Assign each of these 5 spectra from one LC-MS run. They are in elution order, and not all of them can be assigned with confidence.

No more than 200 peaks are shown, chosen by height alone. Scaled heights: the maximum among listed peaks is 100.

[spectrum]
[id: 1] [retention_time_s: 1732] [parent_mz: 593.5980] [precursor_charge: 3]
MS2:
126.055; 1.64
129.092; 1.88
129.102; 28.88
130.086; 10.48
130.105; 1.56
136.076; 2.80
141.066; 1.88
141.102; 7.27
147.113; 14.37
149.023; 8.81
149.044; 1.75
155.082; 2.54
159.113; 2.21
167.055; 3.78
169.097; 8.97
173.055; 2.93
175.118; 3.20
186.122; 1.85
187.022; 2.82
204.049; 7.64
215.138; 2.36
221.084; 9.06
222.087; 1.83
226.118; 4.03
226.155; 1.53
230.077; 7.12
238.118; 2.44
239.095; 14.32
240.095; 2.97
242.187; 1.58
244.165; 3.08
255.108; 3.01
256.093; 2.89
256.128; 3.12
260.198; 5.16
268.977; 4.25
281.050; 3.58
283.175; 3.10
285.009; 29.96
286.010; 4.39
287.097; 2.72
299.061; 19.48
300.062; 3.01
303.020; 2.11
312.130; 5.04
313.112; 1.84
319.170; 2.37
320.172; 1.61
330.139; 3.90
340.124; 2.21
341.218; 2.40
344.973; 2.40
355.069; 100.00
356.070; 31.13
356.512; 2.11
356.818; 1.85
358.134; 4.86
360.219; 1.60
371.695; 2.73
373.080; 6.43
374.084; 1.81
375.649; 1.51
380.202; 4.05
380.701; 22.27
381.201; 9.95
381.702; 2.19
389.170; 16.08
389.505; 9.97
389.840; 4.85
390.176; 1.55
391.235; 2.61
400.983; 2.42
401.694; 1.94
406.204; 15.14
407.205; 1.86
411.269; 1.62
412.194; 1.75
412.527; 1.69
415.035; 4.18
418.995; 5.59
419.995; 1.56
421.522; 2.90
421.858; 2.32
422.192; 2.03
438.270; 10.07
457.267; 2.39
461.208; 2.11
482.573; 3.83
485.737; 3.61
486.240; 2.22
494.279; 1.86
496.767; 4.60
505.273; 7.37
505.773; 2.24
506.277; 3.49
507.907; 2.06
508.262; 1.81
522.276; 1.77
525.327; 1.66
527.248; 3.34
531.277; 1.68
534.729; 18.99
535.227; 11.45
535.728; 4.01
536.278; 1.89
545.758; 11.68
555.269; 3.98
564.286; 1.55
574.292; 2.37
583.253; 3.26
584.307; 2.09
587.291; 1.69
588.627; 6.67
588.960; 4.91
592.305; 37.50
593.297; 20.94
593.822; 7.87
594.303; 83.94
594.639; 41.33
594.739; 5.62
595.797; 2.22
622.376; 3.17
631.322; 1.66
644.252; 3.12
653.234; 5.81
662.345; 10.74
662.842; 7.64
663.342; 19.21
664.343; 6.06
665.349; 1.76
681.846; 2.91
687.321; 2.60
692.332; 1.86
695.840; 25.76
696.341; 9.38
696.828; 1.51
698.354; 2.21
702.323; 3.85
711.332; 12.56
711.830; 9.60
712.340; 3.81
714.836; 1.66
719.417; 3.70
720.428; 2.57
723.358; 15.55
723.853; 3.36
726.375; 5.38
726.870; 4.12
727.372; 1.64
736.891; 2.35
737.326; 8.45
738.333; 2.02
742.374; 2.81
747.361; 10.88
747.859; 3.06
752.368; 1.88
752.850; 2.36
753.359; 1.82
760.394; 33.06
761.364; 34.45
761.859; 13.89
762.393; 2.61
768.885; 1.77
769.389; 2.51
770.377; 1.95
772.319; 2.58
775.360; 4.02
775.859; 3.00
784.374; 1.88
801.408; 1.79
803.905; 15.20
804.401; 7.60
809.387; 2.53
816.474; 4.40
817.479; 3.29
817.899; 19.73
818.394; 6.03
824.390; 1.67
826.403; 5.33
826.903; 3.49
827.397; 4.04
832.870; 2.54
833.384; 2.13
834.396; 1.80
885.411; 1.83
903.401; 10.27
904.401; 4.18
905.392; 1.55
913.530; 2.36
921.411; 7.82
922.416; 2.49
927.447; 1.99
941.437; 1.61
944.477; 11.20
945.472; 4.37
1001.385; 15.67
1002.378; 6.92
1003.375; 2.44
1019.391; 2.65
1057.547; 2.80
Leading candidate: GGDGAPRGS(+79.97)PSPASVSSGR [confident]
Calculated monoisotopic mass: 1777.7745 Da | Matched intensity: 21% | Stretches of unproven order: P6-S9, P10-S11, A13-S14, S17-G18
Assignments: 175.118 (y1); 226.118 (internal GAP); 230.077 (b3); 238.118 (internal SPA-H2O); 256.128 (internal SPA); 287.097 (b4); 319.170 (y3); 330.139 (a5); 340.124 (b5-H2O); 358.134 (b5); 371.695 (y8-H2O²⁺); 380.701 (y8²⁺); 381.201 (y8²⁺ isotope); 381.702 (y8²⁺ 2nd isotope); 406.204 (y4); 407.205 (y4 isotope); 461.208 (b11-H3PO4²⁺); 505.273 (y5); 506.277 (y5 isotope); 574.292 (y6-H2O); 662.345 (y14-H3PO4²⁺); 662.842 (y14-H3PO4²⁺ isotope); 663.342 (y7); 664.343 (y7 isotope); 665.349 (y7 2nd isotope); 702.323 (y14-H2O²⁺); 711.332 (y14²⁺); 711.830 (y14²⁺ isotope); 726.375 (y16-H3PO4²⁺); 726.870 (y16-H3PO4²⁺ isotope); 727.372 (y16-H3PO4²⁺ 2nd isotope); 737.326 (b9-H3PO4); 738.333 (b9-H3PO4 isotope); 742.374 (y8-H2O); 760.394 (y8); 775.360 (y16²⁺); 775.859 (y16²⁺ isotope); 832.870 (y17²⁺); 921.411 (b11-H3PO4); 922.416 (b11-H3PO4 isotope); 927.447 (y10-NH3); 944.477 (y10); 945.472 (y10 isotope); 1001.385 (b11-H2O); 1019.391 (b11)

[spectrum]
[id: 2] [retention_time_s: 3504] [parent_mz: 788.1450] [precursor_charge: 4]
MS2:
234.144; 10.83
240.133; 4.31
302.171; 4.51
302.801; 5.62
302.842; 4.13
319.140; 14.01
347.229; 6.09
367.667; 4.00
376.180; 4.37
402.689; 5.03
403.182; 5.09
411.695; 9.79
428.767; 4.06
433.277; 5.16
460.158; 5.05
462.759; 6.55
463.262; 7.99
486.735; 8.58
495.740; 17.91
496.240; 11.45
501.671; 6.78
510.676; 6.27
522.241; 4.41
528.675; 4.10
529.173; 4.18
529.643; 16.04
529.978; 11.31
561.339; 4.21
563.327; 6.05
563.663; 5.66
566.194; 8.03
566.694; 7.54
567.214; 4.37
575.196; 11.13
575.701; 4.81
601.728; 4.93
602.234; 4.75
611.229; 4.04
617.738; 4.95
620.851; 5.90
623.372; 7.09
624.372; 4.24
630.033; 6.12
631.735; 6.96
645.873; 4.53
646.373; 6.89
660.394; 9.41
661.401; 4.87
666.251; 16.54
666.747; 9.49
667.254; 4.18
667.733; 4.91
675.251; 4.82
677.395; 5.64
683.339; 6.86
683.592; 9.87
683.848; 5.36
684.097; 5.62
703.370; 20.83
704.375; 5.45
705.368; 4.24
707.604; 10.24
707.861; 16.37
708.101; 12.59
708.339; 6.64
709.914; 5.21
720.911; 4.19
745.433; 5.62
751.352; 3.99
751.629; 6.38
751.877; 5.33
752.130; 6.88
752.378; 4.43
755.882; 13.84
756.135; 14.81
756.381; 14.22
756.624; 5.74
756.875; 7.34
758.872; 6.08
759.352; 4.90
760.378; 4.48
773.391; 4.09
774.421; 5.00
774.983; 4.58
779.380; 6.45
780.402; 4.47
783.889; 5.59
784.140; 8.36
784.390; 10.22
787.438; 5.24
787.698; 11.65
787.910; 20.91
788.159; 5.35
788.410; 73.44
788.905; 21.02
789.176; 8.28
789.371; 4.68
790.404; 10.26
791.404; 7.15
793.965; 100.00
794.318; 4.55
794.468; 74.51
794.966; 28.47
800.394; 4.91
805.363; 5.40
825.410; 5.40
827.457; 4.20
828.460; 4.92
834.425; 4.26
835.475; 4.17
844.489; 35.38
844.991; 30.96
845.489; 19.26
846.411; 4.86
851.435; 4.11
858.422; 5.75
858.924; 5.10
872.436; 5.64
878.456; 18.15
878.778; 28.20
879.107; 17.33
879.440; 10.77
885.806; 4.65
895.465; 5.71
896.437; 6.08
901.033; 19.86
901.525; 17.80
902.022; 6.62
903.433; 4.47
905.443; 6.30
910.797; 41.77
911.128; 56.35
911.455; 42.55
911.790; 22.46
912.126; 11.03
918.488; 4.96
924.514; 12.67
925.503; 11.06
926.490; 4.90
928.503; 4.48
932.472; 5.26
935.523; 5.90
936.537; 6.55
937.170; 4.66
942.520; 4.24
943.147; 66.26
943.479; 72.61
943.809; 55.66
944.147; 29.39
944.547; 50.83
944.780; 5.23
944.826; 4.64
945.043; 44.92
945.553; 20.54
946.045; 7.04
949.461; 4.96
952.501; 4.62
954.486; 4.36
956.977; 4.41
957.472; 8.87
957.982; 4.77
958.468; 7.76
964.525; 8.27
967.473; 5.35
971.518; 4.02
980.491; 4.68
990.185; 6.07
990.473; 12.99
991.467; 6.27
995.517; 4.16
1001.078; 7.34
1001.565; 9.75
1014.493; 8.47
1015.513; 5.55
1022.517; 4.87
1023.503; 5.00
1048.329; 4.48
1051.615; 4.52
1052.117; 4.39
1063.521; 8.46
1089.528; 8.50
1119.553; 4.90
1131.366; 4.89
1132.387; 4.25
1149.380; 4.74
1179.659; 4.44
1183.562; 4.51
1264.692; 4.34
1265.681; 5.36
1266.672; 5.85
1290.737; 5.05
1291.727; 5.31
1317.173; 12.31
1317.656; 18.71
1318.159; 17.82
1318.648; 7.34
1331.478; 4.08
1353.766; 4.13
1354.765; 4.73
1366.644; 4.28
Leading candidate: SC(+305.07)AHSEQTLSLTPAKPIRVSDIYLSK [doubtful]
Assignments: 234.144 (y2); 302.171 (internal TLS); 347.229 (y3); 462.759 (y8²⁺); 529.643 (y14³⁺); 529.978 (y14³⁺ isotope); 563.327 (y15³⁺); 563.663 (y15³⁺ isotope); 566.194 (b8-H2O²⁺); 566.694 (b8-H2O²⁺ isotope); 575.196 (b8²⁺); 575.701 (b8²⁺ isotope); 623.372 (y5); 624.372 (y5 isotope); 630.033 (y17³⁺); 631.735 (b9²⁺); 645.873 (y11²⁺); 646.373 (y11²⁺ isotope); 666.251 (b10-H2O²⁺); 666.747 (b10-H2O²⁺ isotope); 667.254 (b10-H2O²⁺ 2nd isotope); 667.733 (y18³⁺); 675.251 (b10²⁺); 709.914 (y12²⁺); 745.433 (y13²⁺); 783.889 (parent-NH3⁴⁺); 784.140 (parent-NH3⁴⁺ isotope); 784.390 (parent-NH3⁴⁺ 2nd isotope); 793.965 (y14²⁺); 794.468 (y14²⁺ isotope); 794.966 (y14²⁺ 2nd isotope); 835.475 (y15-H2O²⁺); 844.489 (y15²⁺); 844.991 (y15²⁺ isotope); 845.489 (y15²⁺ 2nd isotope); 901.033 (y16²⁺); 924.514 (y8); 935.523 (y17-H2O²⁺); 944.547 (y17²⁺); 945.043 (y17²⁺ isotope); 945.553 (y17²⁺ 2nd isotope); 1001.078 (y18²⁺); 1048.329 (b7); 1051.615 (y19²⁺); 1052.117 (y19²⁺ isotope); 1131.366 (b8-H2O); 1149.380 (b8); 1290.737 (y11); 1331.478 (b10-H2O)

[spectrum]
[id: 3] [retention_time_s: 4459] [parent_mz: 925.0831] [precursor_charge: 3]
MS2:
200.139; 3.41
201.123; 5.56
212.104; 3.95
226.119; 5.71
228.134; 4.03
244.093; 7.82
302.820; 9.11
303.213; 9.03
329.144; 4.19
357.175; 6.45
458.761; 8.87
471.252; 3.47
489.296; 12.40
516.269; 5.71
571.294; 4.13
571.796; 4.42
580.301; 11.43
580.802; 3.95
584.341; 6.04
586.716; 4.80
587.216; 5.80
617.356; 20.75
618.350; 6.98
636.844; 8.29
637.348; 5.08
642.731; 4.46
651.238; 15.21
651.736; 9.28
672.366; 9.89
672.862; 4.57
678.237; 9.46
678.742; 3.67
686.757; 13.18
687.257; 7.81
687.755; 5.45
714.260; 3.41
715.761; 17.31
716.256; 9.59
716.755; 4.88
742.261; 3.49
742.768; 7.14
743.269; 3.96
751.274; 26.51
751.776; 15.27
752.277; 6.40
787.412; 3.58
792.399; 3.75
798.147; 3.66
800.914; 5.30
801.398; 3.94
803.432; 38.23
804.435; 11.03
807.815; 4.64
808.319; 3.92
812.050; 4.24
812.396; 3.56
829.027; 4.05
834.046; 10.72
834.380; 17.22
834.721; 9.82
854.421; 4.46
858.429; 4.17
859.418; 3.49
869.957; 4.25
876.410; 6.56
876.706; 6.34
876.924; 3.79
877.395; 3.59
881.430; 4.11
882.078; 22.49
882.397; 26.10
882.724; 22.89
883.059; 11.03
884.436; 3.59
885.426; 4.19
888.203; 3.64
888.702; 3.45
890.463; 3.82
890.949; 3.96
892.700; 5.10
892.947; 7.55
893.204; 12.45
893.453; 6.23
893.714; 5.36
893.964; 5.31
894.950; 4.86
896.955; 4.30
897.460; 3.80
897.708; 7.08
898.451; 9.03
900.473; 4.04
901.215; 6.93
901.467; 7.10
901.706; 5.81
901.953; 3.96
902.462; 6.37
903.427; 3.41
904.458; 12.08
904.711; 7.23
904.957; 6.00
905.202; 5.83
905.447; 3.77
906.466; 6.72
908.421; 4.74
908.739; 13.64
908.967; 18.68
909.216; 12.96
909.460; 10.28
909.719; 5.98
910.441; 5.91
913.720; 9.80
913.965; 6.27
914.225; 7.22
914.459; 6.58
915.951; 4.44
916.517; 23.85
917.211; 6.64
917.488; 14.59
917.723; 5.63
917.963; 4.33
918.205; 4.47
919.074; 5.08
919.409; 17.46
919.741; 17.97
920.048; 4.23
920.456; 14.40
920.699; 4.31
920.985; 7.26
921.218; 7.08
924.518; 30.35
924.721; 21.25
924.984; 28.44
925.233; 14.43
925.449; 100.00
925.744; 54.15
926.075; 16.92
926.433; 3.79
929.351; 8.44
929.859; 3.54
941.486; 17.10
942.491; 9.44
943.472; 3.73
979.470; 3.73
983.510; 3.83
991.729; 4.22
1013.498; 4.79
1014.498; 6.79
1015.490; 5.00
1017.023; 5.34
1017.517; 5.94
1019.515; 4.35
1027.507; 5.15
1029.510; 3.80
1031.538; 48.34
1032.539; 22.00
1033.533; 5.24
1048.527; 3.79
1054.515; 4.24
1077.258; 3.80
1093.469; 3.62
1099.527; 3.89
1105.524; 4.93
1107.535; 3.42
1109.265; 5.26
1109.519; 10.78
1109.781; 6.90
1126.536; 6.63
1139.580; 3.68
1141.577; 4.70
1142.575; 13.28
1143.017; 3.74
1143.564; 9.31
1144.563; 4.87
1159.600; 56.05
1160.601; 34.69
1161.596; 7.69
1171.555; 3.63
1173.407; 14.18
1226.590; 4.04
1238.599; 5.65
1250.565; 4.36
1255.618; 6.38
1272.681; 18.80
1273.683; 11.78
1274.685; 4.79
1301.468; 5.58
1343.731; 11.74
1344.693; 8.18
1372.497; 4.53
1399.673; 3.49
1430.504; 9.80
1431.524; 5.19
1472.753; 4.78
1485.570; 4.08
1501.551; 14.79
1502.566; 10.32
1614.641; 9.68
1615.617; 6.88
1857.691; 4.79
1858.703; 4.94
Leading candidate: NC(+305.07)FRMTDQEAIQDLWQWRK [fairly confident]
Calculated monoisotopic mass: 2772.2207 Da | Matched intensity: 40% | Stretches of unproven order: N1-M5, R18-K19
Assignments: 244.093 (internal DQ); 303.213 (y2); 329.144 (internal QEA); 357.175 (internal IQD); 458.761 (y6²⁺); 489.296 (y3); 516.269 (y7²⁺); 571.294 (y8-H2O²⁺); 571.796 (y8-NH3²⁺); 580.301 (y8²⁺); 580.802 (y8²⁺ isotope); 587.216 (b7²⁺); 617.356 (y4); 636.844 (y9²⁺); 637.348 (y9²⁺ isotope); 642.731 (b8-NH3²⁺); 651.238 (b8²⁺); 651.736 (b8²⁺ isotope); 672.366 (y10²⁺); 672.862 (y10²⁺ isotope); 715.761 (b9²⁺); 742.261 (b10-H2O²⁺); 742.768 (b10-NH3²⁺); 743.269 (b10-NH3²⁺ isotope); 751.274 (b10²⁺); 751.776 (b10²⁺ isotope); 752.277 (b10²⁺ 2nd isotope); 792.399 (y12-NH3²⁺); 800.914 (y12²⁺); 803.432 (y5); 804.435 (y5 isotope); 807.815 (b11²⁺); 808.319 (b11²⁺ isotope); 858.429 (y13²⁺); 908.967 (y14²⁺); 916.517 (y6); 919.074 (parent-H2O³⁺); 919.409 (parent-NH3³⁺); 919.741 (parent-NH3³⁺ isotope); 929.351 (b13²⁺); 929.859 (b13²⁺ isotope); 1014.498 (y7-NH3); 1031.538 (y7); 1032.539 (y7 isotope); 1033.533 (y7 2nd isotope); 1141.577 (y8-H2O); 1142.575 (y8-NH3); 1159.600 (y8); 1160.601 (y8 isotope); 1161.596 (y8 2nd isotope); 1173.407 (b7); 1272.681 (y9); 1273.683 (y9 isotope); 1274.685 (y9 2nd isotope); 1301.468 (b8); 1343.731 (y10); 1430.504 (b9); 1472.753 (y11); 1501.551 (b10); 1502.566 (b10 isotope); 1614.641 (b11); 1857.691 (b13); 1858.703 (b13 isotope)

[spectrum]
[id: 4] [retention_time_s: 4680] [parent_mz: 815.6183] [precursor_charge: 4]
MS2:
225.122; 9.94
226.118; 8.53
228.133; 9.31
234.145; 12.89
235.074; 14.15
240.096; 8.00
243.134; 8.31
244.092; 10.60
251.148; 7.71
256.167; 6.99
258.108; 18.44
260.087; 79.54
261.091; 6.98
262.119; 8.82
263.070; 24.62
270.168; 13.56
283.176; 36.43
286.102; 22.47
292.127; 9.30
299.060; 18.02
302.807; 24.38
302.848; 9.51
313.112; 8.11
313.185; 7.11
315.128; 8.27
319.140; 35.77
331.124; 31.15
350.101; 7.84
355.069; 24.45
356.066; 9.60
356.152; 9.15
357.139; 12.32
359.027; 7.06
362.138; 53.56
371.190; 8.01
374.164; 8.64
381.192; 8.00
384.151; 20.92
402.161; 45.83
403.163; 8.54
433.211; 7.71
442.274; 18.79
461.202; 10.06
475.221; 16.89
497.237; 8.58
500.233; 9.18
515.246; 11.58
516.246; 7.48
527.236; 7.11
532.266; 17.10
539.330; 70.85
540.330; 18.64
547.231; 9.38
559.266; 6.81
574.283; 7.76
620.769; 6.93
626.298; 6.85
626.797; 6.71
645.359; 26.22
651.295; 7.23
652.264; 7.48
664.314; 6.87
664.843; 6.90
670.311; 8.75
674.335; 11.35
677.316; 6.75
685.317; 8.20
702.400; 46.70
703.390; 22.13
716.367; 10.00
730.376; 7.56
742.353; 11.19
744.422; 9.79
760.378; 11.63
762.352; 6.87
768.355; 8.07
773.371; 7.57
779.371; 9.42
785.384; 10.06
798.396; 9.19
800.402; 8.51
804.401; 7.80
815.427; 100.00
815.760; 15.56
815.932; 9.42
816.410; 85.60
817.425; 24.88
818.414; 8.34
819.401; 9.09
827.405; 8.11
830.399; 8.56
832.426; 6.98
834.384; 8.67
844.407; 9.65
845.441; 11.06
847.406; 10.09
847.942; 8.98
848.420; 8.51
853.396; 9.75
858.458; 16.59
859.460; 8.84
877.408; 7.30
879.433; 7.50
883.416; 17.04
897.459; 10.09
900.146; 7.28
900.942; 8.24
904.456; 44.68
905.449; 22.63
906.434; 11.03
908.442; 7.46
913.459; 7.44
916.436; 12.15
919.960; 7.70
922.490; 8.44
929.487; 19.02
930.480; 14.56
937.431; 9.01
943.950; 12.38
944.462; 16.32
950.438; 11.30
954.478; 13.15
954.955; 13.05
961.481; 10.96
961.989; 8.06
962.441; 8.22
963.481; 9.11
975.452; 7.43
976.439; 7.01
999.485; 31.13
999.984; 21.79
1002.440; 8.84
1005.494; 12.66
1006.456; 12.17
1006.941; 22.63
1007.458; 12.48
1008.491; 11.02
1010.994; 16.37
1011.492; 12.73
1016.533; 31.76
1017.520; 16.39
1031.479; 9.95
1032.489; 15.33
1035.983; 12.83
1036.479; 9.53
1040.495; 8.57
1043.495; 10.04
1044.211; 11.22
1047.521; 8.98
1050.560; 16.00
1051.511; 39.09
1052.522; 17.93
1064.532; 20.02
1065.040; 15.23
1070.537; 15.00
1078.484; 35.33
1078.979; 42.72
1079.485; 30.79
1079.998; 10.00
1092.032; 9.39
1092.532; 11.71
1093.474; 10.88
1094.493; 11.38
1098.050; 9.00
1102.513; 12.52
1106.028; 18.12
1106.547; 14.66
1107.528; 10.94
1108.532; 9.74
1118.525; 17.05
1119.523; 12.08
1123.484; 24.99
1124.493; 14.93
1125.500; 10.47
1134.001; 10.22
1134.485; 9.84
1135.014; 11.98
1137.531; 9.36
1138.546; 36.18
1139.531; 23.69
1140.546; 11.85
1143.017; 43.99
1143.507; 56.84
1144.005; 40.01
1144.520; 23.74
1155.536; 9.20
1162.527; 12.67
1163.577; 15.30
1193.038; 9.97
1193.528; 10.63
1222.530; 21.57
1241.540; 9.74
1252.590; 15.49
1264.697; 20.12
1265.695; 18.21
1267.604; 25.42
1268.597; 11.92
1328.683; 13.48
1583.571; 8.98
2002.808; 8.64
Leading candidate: SGDAAIVDM(+15.99)VPGKPMC(+305.07)VESFSDYPPLGR [leaning]; alternatively SGDAAIVDMVP(+15.99)GKPMC(+305.07)VESFSDYPPLGR [doubtful]
The doubt is over which residue is modified.
Assignments for the leading candidate: 244.092 (internal GDA); 256.167 (internal AAI); 258.108 (internal DAA); 260.087 (b3); 261.091 (b3 isotope); 270.168 (y5²⁺); 283.176 (internal PGK); 313.112 (b4-H2O); 315.128 (internal GDAA); 331.124 (b4); 362.138 (internal VDM(+15.99)); 371.190 (internal DAAI); 374.164 (a5); 384.151 (b5-H2O); 402.161 (b5); 403.163 (b5 isotope); 442.274 (y4); 475.221 (internal IVDM(+15.99)); 497.237 (b6-H2O); 515.246 (b6); 516.246 (b6 isotope); 539.330 (y5); 540.330 (y5 isotope); 702.400 (y6); 762.352 (y18³⁺); 800.402 (y7-NH3); 817.425 (y7); 904.456 (y8); 975.452 (b10); 1051.511 (y9); 1052.522 (y9 isotope); 1094.493 (y17²⁺); 1134.001 (y18-H2O²⁺); 1134.485 (y18-NH3²⁺); 1138.546 (y10); 1143.017 (y18²⁺); 1267.604 (y11); 1268.597 (y11 isotope); 2002.808 (y15)

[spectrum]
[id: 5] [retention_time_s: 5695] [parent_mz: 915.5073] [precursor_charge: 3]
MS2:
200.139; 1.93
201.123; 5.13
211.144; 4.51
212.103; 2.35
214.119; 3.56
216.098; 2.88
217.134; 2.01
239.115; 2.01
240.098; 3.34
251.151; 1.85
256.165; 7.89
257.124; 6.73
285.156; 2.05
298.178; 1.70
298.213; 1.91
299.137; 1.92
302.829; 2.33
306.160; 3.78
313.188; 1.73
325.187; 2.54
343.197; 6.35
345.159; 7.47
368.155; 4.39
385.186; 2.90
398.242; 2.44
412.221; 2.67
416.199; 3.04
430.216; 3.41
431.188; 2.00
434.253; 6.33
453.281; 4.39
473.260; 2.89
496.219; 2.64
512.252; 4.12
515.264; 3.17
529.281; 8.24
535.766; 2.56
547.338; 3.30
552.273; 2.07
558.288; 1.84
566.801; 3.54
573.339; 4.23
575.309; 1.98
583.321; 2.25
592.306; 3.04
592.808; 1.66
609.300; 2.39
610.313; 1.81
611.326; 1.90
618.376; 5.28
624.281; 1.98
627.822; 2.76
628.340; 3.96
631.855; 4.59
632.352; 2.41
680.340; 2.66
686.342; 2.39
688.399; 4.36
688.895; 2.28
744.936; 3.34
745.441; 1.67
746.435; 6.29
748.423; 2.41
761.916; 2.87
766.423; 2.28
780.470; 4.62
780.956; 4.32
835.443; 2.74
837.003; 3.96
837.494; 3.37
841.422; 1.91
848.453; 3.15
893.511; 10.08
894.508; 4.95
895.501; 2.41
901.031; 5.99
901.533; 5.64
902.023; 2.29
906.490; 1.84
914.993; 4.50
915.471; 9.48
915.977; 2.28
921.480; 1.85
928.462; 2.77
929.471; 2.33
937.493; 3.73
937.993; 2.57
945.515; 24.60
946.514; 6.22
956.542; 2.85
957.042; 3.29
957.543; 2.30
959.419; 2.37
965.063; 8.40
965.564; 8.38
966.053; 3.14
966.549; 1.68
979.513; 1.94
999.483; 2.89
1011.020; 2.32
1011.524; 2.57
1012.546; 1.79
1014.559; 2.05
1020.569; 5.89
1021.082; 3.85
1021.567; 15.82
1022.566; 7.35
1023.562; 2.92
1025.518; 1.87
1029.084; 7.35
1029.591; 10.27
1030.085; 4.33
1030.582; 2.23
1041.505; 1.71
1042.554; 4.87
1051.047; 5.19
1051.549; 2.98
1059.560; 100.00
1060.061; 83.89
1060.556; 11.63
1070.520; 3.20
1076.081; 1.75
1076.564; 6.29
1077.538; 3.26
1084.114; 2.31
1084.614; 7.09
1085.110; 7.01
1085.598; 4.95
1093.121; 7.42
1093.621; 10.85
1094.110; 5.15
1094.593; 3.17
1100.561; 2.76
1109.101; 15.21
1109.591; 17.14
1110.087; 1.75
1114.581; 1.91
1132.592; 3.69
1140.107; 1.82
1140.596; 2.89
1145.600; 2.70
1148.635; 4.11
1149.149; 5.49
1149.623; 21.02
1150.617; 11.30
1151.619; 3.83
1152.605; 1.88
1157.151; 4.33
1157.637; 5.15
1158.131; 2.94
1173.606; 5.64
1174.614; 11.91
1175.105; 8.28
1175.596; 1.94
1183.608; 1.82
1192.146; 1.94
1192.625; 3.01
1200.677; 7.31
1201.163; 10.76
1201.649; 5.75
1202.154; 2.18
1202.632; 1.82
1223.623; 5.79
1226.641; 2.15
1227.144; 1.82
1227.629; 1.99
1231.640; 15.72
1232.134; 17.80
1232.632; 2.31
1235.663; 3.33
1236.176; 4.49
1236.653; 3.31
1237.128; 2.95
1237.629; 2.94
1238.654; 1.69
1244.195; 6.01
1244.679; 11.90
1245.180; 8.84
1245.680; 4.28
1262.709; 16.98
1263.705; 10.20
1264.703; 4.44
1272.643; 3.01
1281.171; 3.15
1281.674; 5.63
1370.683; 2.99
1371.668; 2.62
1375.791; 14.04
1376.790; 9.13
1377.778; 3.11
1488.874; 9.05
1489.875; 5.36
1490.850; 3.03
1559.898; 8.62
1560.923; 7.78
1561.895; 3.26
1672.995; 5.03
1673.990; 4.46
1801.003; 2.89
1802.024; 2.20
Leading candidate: AALSSQQQQQLALLLQQFQALKMR via the M+2 peak [confident]
Calculated monoisotopic mass: 2741.5011 Da | Matched intensity: 35% | Stretches of unproven order: A1-L3, M23-R24
Assignments: 256.165 (b3); 298.213 (internal LAL); 306.160 (y2); 313.188 (internal QLA); 325.187 (b4-H2O); 343.197 (b4); 385.186 (internal QQQ); 412.221 (b5-H2O); 431.188 (internal SSQQ); 434.253 (y3); 547.338 (y4); 558.288 (b6); 566.801 (y9-NH3²⁺); 575.309 (y9²⁺); 618.376 (y5); 631.855 (y10²⁺); 632.352 (y10²⁺ isotope); 686.342 (b7); 688.399 (y11²⁺); 688.895 (y11²⁺ isotope); 744.936 (y12²⁺); 745.441 (y12²⁺ isotope); 746.435 (y6); 780.470 (y13²⁺); 837.003 (y14²⁺); 893.511 (y7); 894.508 (y7 isotope); 901.031 (y15²⁺); 901.533 (y15²⁺ isotope); 956.542 (y16-NH3²⁺); 957.042 (y16-NH3²⁺ isotope); 957.543 (y16-NH3²⁺ 2nd isotope); 965.063 (y16²⁺); 965.564 (y16²⁺ isotope); 1020.569 (y17-NH3²⁺); 1021.567 (y8); 1022.566 (y8 isotope); 1023.562 (y8 2nd isotope); 1029.084 (y17²⁺); 1029.591 (y17²⁺ isotope); 1030.085 (y17²⁺ 2nd isotope); 1030.582 (y17²⁺ 3rd isotope); 1070.520 (b10); 1084.614 (y18-NH3²⁺); 1085.110 (y18-NH3²⁺ isotope); 1093.121 (y18²⁺); 1093.621 (y18²⁺ isotope); 1132.592 (y9-NH3); 1148.635 (y19-NH3²⁺); 1149.623 (y9); 1150.617 (y9 isotope); 1151.619 (y9 2nd isotope); 1157.151 (y19²⁺); 1183.608 (b11); 1192.146 (y20-NH3²⁺); 1200.677 (y20²⁺); 1235.663 (y21-NH3²⁺); 1244.195 (y21²⁺); 1262.709 (y10); 1263.705 (y10 isotope); 1264.703 (y10 2nd isotope); 1375.791 (y11); 1376.790 (y11 isotope); 1488.874 (y12); 1489.875 (y12 isotope); 1559.898 (y13); 1672.995 (y14); 1673.990 (y14 isotope)

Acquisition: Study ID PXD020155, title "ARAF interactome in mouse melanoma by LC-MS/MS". The sample was sourced from Mus musculus. Experimental condition: strain: NRAS-mutated mouse melanoma cells; material: cultured melanoma cells; medium: HAM F-12 with 10% fetal bovine serum; extract: anti-ARAF immunoprecipitation, on-bead tryptic digest. Proteins were digested with trypsin. These are HCD spectra acquired on Q Exactive HF-X.